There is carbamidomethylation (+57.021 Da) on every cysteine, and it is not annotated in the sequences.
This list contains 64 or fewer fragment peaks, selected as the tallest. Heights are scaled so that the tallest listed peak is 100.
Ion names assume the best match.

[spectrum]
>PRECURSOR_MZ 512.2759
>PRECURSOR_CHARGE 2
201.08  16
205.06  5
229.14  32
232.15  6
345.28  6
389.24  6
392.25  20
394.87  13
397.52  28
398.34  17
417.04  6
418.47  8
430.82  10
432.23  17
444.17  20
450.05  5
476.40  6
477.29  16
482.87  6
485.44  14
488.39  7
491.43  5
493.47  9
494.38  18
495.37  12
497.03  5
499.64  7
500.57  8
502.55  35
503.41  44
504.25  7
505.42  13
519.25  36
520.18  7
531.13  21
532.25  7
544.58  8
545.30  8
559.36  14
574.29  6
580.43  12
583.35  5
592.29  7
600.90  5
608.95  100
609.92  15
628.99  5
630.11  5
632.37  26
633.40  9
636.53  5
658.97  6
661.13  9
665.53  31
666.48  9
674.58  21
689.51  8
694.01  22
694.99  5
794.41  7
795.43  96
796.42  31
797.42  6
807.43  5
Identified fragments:
y2 +GR	232.15
y3 +L	345.28
y4 +S	432.23
y5 +S	519.25
y6 +L	632.37
y7 +Y	795.43
b2 +VE	229.14
b3 +Y	392.25
b5 +LS	592.29
b5-18	574.29
a2	201.08
a4	477.29
p-18^2	503.41
y5+i	520.18
y6+i	633.40
y7+i	796.42
Plausible peptides:
- VEYLSSLGR	99%
Elemental formula: C45H74N12O15
Monoisotopic mass: 1022.5397 Da
Backbone bonds with an ion: 6 of 8
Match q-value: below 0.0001
Measured neutral mass: 1022.537 Da

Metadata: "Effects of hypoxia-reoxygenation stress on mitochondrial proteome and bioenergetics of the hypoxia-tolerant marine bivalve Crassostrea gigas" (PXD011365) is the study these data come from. The material is from Magallana gigas. Sample conditions: material: gill mitochondria; extract: phosphoprotein-enriched mitochondrial proteins. The peptides result from digestion with trypsin. Fragment m/z values are accurate only to about 0.5.